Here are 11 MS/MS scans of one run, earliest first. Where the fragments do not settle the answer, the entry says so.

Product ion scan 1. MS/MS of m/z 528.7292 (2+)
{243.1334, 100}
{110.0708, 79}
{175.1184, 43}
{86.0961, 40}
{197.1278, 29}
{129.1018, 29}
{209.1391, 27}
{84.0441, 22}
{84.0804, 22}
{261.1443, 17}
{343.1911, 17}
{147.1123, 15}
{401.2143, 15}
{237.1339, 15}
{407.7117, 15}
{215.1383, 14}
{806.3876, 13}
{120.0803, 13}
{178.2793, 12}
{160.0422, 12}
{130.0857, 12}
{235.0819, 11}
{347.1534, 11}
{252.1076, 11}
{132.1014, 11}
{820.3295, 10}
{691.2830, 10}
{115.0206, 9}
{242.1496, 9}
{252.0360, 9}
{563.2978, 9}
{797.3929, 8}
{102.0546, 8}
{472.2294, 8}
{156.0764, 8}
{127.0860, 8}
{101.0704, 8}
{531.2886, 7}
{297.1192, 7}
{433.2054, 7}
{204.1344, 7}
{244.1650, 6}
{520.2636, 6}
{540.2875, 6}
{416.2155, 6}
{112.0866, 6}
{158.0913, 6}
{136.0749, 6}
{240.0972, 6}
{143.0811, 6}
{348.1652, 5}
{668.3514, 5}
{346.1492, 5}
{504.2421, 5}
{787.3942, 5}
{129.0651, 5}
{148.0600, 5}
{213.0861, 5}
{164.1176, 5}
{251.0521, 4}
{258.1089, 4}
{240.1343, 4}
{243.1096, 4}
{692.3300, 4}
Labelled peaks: 175.1184 [y1 +R], 691.2830 [y6], 346.1492 [y6^2+], 820.3295 [y7 +E], 237.1339 [b2 +HV], 158.0913 [y1-NH3], 348.1652 [b3-H2O], 209.1391 [a2], 84.0441 [immonium E-H2O], 102.0546 [immonium E], 110.0708 [immonium H], 112.0866 [immonium R-NH3]
Proposed peptide: HVEGPSC[+57.0215]DR
Confidence: 35%

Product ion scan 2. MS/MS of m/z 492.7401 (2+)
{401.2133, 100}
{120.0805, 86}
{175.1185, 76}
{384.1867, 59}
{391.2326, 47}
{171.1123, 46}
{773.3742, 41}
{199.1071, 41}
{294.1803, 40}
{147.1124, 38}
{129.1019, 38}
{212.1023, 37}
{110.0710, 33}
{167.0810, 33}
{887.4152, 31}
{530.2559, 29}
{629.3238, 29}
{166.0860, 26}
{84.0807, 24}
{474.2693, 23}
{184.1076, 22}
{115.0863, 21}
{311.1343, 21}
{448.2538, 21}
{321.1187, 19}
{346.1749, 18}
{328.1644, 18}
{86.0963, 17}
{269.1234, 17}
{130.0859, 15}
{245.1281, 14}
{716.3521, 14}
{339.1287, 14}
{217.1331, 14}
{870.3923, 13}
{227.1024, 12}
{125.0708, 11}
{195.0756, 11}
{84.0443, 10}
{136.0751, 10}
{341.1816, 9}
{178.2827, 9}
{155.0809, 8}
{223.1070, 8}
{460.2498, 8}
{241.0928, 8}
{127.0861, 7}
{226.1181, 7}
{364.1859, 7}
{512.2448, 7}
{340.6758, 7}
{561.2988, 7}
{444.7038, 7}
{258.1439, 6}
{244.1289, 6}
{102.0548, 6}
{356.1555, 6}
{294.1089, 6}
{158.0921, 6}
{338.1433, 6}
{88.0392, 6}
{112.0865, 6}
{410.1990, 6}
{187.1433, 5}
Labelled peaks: 175.1185 [y1 +R], 401.2133 [y3 +PE], 530.2559 [y4 +E], 629.3238 [y5 +V], 716.3521 [y6 +S], 773.3742 [y7 +G], 887.4152 [y8 +N], 212.1023 [b2 +PN], 269.1234 [b3 +G], 356.1555 [b4 +S], 158.0921 [y1-NH3], 384.1867 [y3-NH3], 512.2448 [y4-H2O], 870.3923 [y8-NH3], 195.0756 [b2-NH3], 338.1433 [b4-H2O], 339.1287 [b4-NH3], 184.1076 [a2], 226.1181 [internal-GSV-H2O], 244.1289 [internal-GSV], 84.0443 [immonium E-H2O], 102.0548 [immonium E], 112.0865 [immonium R-NH3]
Proposed peptide: PNGSVEPER
Confidence: 99%

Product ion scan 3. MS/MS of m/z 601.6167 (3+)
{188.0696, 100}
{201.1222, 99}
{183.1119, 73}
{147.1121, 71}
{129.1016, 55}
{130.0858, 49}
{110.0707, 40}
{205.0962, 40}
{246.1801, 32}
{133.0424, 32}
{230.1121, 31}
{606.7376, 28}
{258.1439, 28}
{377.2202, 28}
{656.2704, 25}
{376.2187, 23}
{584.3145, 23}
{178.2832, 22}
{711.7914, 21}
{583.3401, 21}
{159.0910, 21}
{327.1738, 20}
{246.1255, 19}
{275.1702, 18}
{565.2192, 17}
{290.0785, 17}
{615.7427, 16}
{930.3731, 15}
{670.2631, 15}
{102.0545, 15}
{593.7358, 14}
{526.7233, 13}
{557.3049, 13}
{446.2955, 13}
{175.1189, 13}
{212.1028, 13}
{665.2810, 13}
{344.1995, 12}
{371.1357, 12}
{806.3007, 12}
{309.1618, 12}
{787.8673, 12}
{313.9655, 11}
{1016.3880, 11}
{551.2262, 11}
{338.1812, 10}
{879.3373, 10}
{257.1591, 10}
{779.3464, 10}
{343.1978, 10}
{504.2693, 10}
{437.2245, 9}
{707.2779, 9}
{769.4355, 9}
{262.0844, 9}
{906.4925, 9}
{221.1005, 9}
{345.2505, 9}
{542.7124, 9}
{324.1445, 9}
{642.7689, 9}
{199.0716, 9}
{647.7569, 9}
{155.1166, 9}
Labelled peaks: 147.1121 [y1 +K], 246.1801 [y2 +V], 345.2505 [y3 +V], 446.2955 [y4 +T], 769.4355 [y6 +WH], 906.4925 [y7 +H], 787.8673 [y12^2+], 779.3464 [b12^2+], 129.1016 [y1-H2O], 130.0858 [y1-NH3], 376.2187 [y6-H2O^2+], 371.1357 [b3-H2O], 879.3373 [b7-H2O], 1016.3880 [b8-H2O], 670.2631 [b10-H2O^2+], 102.0545 [a1], 201.1222 [a2], 338.1812 [internal-HTV], 110.0707 [immonium H], 133.0424 [immonium C(cam)], 159.0910 [immonium W]
Proposed peptide: EVC[+57.0215]ENHQHWHTVVK
Confidence: 99%

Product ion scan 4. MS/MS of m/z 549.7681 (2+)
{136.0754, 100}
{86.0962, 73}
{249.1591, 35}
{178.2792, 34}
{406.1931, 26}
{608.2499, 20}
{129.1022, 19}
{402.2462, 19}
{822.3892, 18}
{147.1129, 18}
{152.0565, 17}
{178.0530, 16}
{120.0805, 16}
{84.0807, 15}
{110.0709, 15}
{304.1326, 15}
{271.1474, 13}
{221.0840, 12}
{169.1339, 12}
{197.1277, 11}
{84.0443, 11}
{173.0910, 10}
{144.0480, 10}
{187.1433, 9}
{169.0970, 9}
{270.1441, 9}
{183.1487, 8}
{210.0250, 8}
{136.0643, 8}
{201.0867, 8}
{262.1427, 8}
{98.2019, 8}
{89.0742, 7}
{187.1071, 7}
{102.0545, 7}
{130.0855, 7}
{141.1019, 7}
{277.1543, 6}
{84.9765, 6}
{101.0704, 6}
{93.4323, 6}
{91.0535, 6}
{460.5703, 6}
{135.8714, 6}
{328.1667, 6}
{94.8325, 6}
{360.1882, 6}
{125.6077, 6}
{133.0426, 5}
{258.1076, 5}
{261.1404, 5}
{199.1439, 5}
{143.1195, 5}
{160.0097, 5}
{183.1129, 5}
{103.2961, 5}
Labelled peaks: 147.1129 [y1 +K], 262.1427 [y2 +D], 406.1931 [y4 +SG], 608.2499 [y6 +SD], 822.3892 [y8 +TL], 277.1543 [b2 +YL], 129.1022 [y1-H2O], 130.0855 [y1-NH3], 360.1882 [b3-H2O], 249.1591 [a2], 84.0807 [immonium K-NH3], 86.0962 [immonium L/I], 136.0754 [immonium Y]
Proposed peptide: YLTLSDSGDK
Confidence: 99%

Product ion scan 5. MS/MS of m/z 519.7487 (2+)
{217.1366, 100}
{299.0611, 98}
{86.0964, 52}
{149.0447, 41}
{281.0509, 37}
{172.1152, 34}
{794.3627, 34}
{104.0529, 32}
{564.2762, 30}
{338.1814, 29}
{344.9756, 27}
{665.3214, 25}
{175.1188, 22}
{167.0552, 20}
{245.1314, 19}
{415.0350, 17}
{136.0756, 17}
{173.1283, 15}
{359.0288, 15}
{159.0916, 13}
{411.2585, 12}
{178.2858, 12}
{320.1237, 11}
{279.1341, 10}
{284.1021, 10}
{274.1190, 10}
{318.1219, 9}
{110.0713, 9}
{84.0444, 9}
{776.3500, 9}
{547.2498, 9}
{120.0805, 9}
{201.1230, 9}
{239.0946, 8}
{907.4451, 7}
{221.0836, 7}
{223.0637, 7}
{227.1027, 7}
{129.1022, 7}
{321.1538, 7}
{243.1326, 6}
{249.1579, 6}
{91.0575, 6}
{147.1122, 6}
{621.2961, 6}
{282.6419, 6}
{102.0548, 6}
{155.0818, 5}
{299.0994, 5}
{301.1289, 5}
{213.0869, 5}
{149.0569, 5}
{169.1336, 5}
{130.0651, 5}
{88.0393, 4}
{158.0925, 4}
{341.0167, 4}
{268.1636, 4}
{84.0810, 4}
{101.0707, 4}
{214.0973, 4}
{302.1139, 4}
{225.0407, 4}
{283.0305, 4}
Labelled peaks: 175.1188 [y1 +R], 338.1814 [y2 +Y], 564.2762 [y4 +PE], 282.6419 [y4^2+], 665.3214 [y5 +T], 794.3627 [y6 +E], 907.4451 [y7 +L], 245.1314 [b2 +ML], 158.0925 [y1-NH3], 321.1538 [y2-NH3], 547.2498 [y4-NH3], 776.3500 [y6-H2O], 217.1366 [a2], 227.1027 [internal-PE], 243.1326 [internal-LE], 84.0444 [immonium E-H2O], 86.0964 [immonium L/I], 102.0548 [immonium E], 104.0529 [immonium M], 136.0756 [immonium Y]
Proposed peptide: MLETPEYR
Confidence: 99%

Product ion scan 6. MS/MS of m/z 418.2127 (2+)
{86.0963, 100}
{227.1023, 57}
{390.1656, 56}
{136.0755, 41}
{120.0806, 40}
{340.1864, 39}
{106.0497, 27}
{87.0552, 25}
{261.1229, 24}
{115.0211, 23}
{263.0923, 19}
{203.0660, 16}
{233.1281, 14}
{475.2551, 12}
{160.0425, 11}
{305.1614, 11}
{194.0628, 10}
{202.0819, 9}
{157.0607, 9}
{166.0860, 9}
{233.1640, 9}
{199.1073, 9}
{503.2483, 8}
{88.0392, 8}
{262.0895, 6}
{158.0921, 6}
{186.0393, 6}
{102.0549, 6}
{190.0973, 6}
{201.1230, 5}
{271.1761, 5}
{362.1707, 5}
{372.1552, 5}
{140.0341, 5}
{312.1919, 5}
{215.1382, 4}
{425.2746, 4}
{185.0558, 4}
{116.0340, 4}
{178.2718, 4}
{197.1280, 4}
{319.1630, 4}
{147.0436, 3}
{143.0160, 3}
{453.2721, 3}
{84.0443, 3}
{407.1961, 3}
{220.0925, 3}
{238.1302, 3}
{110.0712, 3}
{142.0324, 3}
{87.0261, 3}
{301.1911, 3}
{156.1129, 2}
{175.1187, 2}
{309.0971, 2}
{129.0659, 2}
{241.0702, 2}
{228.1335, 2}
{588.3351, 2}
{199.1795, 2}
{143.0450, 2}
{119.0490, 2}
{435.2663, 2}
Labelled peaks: 106.0497 [y1 +S], 220.0925 [y2 +N], 261.1229 [b2 +YP], 390.1656 [b3 +E], 503.2483 [b4 +I], 88.0392 [y1-H2O], 202.0819 [y2-H2O], 203.0660 [y2-NH3], 372.1552 [b3-H2O], 233.1281 [a2], 362.1707 [a3], 475.2551 [a4], 199.1073 [internal-PE-CO], 227.1023 [internal-PE], 228.1335 [internal-IN], 340.1864 [internal-PEI], 453.2721 [internal-PEII], 84.0443 [immonium E-H2O], 86.0963 [immonium L/I], 87.0552 [immonium N], 102.0549 [immonium E], 136.0755 [immonium Y]
Proposed peptide: YPEIINS
Confidence: 95%

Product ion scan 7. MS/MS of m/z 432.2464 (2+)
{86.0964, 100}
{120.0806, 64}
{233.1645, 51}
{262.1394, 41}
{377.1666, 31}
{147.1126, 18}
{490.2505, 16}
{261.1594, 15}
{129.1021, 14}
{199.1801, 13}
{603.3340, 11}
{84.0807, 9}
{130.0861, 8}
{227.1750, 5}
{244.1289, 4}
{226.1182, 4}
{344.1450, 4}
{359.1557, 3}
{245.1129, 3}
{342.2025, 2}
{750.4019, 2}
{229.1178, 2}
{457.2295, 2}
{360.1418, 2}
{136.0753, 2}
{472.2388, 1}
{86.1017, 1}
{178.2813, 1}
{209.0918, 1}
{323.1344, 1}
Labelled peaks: 147.1126 [y1 +K], 262.1394 [y2 +D], 377.1666 [y3 +D], 490.2505 [y4 +I], 603.3340 [y5 +I], 750.4019 [y6 +F], 261.1594 [b2 +LF], 129.1021 [y1-H2O], 130.0861 [y1-NH3], 244.1289 [y2-H2O], 245.1129 [y2-NH3], 359.1557 [y3-H2O], 360.1418 [y3-NH3], 472.2388 [y4-H2O], 233.1645 [a2], 199.1801 [internal-II-CO], 227.1750 [internal-II], 229.1178 [internal-ID], 342.2025 [internal-IID], 344.1450 [internal-IDD], 457.2295 [internal-IIDD], 84.0807 [immonium K-NH3], 86.0964 [immonium L/I], 120.0806 [immonium F]
Proposed peptide: LFIIDDK
Confidence: 99%

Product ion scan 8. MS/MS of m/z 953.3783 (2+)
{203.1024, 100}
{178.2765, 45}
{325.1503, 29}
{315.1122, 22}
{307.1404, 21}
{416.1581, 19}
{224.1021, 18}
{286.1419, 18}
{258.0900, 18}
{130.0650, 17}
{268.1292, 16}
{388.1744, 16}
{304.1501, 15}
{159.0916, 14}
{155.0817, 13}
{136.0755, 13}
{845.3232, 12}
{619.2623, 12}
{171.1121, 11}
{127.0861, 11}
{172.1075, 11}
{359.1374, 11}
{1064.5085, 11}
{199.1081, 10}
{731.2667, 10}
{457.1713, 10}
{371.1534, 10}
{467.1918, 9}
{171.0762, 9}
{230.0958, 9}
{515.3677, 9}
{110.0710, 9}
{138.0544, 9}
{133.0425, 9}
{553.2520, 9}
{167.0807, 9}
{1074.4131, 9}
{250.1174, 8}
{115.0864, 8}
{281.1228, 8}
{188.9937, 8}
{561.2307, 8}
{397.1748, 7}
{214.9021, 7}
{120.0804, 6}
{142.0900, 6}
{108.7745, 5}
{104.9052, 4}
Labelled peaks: 203.1024 [y2 +PS], 304.1501 [y3 +T], 561.2307 [y5 +PC[+57.0215]], 845.3232 [b9], 286.1419 [y3-H2O], 467.1918 [b6-H2O], 315.1122 [internal-GPC[+57.0215]], 359.1374 [internal-PC[+57.0215]T], 371.1534 [internal-PGSE], 416.1581 [internal-GPC[+57.0215]T], 133.0425 [immonium C(cam)], 159.0916 [immonium W]
Proposed peptide: GGPGSEC[+57.0215]AEWAWGPC[+57.0215]TPS
Confidence: 60%

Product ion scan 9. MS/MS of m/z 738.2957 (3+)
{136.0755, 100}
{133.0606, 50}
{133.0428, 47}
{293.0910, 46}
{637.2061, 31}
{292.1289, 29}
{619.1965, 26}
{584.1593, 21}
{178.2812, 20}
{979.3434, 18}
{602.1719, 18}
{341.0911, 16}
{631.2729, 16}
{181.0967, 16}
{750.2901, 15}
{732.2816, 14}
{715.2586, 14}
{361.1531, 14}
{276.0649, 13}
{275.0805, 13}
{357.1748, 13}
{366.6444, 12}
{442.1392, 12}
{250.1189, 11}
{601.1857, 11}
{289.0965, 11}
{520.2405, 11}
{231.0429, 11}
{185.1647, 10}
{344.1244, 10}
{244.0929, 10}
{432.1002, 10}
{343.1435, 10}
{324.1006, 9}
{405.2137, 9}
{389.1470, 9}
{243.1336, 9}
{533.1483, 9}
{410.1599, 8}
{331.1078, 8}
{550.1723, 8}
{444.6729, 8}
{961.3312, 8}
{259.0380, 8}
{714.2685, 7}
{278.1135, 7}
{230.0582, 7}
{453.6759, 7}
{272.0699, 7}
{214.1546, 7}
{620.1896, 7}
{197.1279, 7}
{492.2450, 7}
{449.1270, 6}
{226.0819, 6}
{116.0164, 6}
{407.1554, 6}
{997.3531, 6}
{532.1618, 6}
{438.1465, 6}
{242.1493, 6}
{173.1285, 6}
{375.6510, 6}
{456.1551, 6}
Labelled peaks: 133.0606 [y1 +N], 293.0910 [y2 +C[+57.0215]], 456.1551 [y3 +Y], 289.0965 [b2 +QC[+57.0215]], 449.1270 [b3 +C[+57.0215]], 550.1723 [b4 +T], 637.2061 [b5 +S], 750.2901 [b6 +I], 997.3531 [b8 +C[+57.0215]S], 275.0805 [y2-H2O], 276.0649 [y2-NH3], 438.1465 [y3-H2O], 272.0699 [b2-NH3], 432.1002 [b3-NH3], 532.1618 [b4-H2O], 533.1483 [b4-NH3], 619.1965 [b5-H2O], 979.3434 [b8-H2O], 214.1546 [internal-QL-CO], 226.0819 [internal-EN-H2O], 242.1493 [internal-QL], 243.1336 [internal-LE], 244.0929 [internal-EN], 250.1189 [internal-NY-CO], 278.1135 [internal-NY], 292.1289 [internal-YQ], 324.1006 [internal-YC[+57.0215]], 343.1435 [internal-SIC[+57.0215]-H2O], 357.1748 [internal-LEN], 361.1531 [internal-SIC[+57.0215]], 389.1470 [internal-ENY-H2O], 405.2137 [internal-LYQ], 407.1554 [internal-ENY], 492.2450 [internal-SLYQ], 520.2405 [internal-LENY], 133.0428 [immonium C(cam)], 136.0755 [immonium Y]
Proposed peptide: QC[+57.0215]C[+57.0215]TSIC[+57.0215]SLYQLENYC[+57.0215]N
Confidence: 99%

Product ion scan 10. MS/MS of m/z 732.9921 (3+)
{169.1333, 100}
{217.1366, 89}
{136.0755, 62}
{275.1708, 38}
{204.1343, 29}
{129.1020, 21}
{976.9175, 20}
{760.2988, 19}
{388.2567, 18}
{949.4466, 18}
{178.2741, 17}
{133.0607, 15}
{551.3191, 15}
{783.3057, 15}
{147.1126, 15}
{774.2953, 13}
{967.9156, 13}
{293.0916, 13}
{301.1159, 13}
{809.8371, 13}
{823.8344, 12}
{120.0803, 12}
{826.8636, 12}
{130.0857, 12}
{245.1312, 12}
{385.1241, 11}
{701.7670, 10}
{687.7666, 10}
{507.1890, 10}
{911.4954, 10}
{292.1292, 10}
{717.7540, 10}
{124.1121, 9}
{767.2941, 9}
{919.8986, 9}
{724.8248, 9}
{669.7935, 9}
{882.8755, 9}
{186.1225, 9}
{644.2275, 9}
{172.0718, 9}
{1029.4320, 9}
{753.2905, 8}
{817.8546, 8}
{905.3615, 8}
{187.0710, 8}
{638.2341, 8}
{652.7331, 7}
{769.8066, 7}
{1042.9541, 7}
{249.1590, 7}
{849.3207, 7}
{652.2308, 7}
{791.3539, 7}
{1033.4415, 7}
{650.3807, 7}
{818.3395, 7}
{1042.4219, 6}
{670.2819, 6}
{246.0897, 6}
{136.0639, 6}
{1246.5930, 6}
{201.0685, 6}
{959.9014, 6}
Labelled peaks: 147.1126 [y1 +K], 204.1343 [y2 +G], 275.1708 [y3 +A], 388.2567 [y4 +I], 551.3191 [y5 +Y], 650.3807 [y6 +V], 911.4954 [y9 +GGF], 791.3539 [y15^2+], 826.8636 [y16^2+ +A], 919.8986 [y18^2+ +GE], 976.9175 [y19^2+ +N], 245.1312 [b2 +IM], 129.1020 [y1-H2O], 130.0857 [y1-NH3], 186.1225 [y2-H2O], 817.8546 [y16-H2O^2+], 882.8755 [y17-NH3^2+], 967.9156 [y19-H2O^2+], 1033.4415 [y20-H2O^2+], 217.1366 [a2], 172.0718 [internal-NG], 187.0710 [internal-GE], 246.0897 [internal-MN], 301.1159 [internal-NGE], 120.0803 [immonium F], 136.0755 [immonium Y]
Proposed peptide: IMNGEADAMSLDGGFVYIAGK with a calcium ion in place of two protons (+37.947 Da) (unlocalised)
Confidence: 90%

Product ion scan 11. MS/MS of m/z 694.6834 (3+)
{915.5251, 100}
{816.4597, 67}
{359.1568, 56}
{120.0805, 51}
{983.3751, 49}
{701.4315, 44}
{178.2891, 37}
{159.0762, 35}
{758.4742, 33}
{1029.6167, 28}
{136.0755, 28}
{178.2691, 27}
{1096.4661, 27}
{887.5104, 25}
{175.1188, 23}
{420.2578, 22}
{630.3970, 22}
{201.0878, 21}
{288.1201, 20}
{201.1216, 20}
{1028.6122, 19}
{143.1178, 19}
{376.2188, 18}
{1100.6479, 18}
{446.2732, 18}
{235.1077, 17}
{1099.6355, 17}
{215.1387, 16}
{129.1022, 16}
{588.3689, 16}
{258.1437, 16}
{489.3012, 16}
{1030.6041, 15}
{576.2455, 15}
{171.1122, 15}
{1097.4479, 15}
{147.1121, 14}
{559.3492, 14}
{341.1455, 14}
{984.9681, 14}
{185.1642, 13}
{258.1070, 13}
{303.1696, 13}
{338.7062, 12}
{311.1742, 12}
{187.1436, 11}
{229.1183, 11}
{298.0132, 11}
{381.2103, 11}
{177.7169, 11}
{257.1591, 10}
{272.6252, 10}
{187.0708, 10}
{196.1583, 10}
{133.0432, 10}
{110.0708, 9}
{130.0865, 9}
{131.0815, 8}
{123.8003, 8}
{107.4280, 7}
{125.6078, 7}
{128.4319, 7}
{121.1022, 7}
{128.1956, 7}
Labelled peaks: 147.1121 [y1 +K], 376.2188 [y3 +TQ], 489.3012 [y4 +L], 588.3689 [y5 +V], 758.4742 [y7 +GL], 887.5104 [y8 +E], 984.9681 [y18^2+], 171.1122 [b2 +LG], 983.3751 [b9], 1096.4661 [b10 +L], 129.1022 [y1-H2O], 130.0865 [y1-NH3], 257.1591 [y2-H2O], 258.1437 [y2-NH3], 311.1742 [b4-H2O], 143.1178 [a2], 133.0432 [immonium C(cam)]
Proposed peptide: LGGTIDDC[+57.0215]ELVEGLVLTQK + a sodium ion in place of a proton (+21.982 Da) (site open)
Confidence: 90%

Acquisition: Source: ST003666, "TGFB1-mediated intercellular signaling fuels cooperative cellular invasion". organism=Homo sapiens. Recorded for this sample: material: conditioned medium; strain: leader subpopulation. The sample was digested using trypsin. Fragmentation was carried out by HCD, with Thermo Orbitrap Fusion Lumos Tribrid as the instrument.